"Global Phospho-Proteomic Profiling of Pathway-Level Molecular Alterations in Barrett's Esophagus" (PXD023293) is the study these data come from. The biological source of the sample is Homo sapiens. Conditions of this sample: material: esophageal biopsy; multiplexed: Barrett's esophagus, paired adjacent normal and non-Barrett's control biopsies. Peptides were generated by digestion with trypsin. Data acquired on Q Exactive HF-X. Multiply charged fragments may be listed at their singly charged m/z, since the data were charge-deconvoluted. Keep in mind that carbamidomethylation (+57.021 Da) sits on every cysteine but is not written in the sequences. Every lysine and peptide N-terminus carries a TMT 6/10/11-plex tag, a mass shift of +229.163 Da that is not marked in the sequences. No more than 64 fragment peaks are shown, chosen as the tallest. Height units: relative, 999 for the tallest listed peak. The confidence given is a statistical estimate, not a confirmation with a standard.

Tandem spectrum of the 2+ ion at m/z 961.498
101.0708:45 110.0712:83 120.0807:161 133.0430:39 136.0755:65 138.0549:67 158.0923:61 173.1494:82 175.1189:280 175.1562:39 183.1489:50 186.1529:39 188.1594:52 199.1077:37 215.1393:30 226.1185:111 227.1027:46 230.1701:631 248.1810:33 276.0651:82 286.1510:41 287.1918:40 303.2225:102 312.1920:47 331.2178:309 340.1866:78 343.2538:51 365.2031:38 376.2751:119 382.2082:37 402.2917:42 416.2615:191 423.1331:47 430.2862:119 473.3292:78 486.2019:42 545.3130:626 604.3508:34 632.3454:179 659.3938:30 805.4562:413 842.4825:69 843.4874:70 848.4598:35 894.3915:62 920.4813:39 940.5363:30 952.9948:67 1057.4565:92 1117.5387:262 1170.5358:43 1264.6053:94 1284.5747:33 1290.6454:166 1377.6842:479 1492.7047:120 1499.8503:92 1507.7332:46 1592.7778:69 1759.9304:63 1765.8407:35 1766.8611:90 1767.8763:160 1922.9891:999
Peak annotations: 101.0708 Q immonium | 120.0807 F immonium | 133.0430 C(cam) immonium | 158.0923 y1-NH3 | 175.1189 y1 | 230.1701 intact tag | 276.0651 int. CD | 286.1510 y2-NH3 | 303.2225 a1 | 331.2178 b1 | 402.2917 a2 | 416.2615 y3 | 423.1331 int. CDF | 430.2862 b2 | 486.2019 int. PICD | 545.3130 b3 | 604.3508 a4 | 632.3454 b4 | 805.4562 y6 | 842.4825 b6 | 843.4874 b6 isotope | 920.4813 y7 | 1117.5387 b8 | 1264.6053 b9 | 1290.6454 y10 | 1377.6842 b10 | 1492.7047 y12
Sequence: TVDSPICDFLELQR, 99%
Mods: only the fixed ones; Chemical formula: C81[13C]4H137N20[15N]O27S; Theoretical neutral mass: 1920.9818 Da; Intensity explained: 60%; Cleavages seen: 11 of 13; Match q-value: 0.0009; From protein: Cell cycle and apoptosis regulator protein 2 (CCAR2, Q8N163); Organism: Homo sapiens